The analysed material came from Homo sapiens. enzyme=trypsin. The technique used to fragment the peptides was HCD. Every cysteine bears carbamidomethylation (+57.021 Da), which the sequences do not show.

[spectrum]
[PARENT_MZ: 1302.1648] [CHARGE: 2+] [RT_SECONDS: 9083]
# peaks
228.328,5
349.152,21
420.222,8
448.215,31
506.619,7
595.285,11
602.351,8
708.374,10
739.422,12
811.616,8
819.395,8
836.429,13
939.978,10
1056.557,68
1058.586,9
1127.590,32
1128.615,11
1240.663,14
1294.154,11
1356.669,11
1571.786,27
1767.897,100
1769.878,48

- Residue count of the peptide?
  Length: 23 residues.

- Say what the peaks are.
  602.351 = y5; 739.422 = y6 +H; 1056.557 = y9 +PGY; 1127.590 = y10 +A; 1240.663 = y11 +I; 1571.786 = y14 +TDD; 1767.897 = y16 +PV; 349.152 = b3 +YAN; 448.215 = b4 +V; 595.285 = b5 +F; 708.374 = b6 +L; 836.429 = b7 +Q; 939.978 = y17-17^2; 819.395 = b7-17; 420.222 = a4

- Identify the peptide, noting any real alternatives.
  YANVFLQPVTDDIAPGYHSIVQR
Match probability: 0.99
Also possible: -